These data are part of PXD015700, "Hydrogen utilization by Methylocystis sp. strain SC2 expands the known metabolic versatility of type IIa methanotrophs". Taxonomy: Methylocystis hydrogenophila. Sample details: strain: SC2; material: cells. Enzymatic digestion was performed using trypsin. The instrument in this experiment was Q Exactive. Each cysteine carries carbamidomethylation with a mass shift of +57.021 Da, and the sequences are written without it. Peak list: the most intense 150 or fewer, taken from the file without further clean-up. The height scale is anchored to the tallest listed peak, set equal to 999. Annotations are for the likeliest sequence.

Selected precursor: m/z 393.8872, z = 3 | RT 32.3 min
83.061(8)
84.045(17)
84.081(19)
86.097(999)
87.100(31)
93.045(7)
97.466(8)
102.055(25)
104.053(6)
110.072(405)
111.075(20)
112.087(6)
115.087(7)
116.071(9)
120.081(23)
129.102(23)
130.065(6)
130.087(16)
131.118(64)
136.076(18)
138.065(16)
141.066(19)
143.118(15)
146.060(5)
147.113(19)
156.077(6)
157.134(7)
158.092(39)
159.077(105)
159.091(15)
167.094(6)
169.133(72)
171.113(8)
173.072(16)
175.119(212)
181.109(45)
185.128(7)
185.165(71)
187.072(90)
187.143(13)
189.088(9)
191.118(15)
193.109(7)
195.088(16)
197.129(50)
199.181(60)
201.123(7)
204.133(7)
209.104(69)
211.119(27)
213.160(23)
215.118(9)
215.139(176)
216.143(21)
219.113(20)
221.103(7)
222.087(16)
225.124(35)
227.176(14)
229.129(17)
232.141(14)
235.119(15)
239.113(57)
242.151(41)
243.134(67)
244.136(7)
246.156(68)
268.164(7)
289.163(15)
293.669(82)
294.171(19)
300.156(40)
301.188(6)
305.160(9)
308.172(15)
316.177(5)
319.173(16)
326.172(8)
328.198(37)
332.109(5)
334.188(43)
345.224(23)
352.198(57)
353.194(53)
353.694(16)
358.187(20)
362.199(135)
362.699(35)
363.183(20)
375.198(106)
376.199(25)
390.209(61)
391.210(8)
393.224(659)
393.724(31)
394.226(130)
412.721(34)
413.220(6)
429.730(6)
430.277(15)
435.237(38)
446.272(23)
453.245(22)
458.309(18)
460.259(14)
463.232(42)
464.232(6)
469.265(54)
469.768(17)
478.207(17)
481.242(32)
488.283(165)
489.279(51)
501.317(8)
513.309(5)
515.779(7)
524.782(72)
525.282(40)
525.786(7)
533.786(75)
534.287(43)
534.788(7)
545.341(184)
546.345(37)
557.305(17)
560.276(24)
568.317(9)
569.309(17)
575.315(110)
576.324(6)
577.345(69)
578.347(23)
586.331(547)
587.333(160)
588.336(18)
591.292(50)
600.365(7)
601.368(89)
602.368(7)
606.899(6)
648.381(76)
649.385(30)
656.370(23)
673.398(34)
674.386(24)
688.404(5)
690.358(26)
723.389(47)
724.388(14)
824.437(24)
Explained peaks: 175.119 is y1, 232.141 is y2, 319.173 is y3, 390.209 is y4, 489.279 is y5, 586.331 is y6, 293.669 is y6²⁺, 723.389 is y7, 362.199 is y7²⁺, 824.437 is y8, 412.721 is y8²⁺, 469.265 is y9²⁺, 533.786 is y10²⁺, 243.134 is b2, 158.092 is y1-NH3, 568.317 is y6-H2O, 569.309 is y6-NH3, 353.194 is y7-H2O²⁺, 460.259 is y9-H2O²⁺, 524.782 is y10-H2O²⁺, 225.124 is b2-H2O, 215.139 is a2, 141.066 is int. AS-H2O, 143.118 is int. VA-CO, 159.077 is int. AS, 169.133 is int. PV-CO, 171.113 is int. VA, 197.129 is int. PV, 211.119 is int. TH-CO, 221.103 is int. TH-H2O, 235.119 is int. HP, 239.113 is int. TH, 268.164 is int. PVA, 334.188 is int. HPV, 352.198 is int. LTH, 435.237 is int. THPV, 481.242 is int. ELTH, 84.045 is imm E-H2O, 86.097 is imm L/I, 102.055 is imm E, 110.072 is imm H, 112.087 is imm R-NH3, 87.100 is imm L/I+i, 111.075 is imm H+i, 216.143 is a2+i, 244.136 is b2+i, 294.171 is y6²⁺+i, 353.694 is y7-H2O²⁺+i, 362.699 is y7²⁺+i, 391.210 is y4+i, 413.220 is y8²⁺+i, 469.768 is y9²⁺+i, 525.282 is y10-H2O²⁺+i, 525.786 is y10-H2O²⁺+2i, 534.287 is y10²⁺+i, 534.788 is y10²⁺+2i, 587.333 is y6+i, 588.336 is y6+2i, 724.388 is y7+i
Peptide call: IELTHPVASGR
Conf.: 99%
Other possibilities: none found
Monoisotopic mass: 1178.6408 Da
Mass error: -0.8 ppm
Matched intensity: 57%
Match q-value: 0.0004
Protein: Ribosome maturation factor RimP (rimP, A0ABX6EJ25)
Measured neutral mass: 1178.640 Da
Likely also present: LVETLGR, charge 2, m/z 394.24; its peaks: 213.160 is b2, 345.224 is y3, 446.272 is y4, 575.315 is y5, 674.386 is y6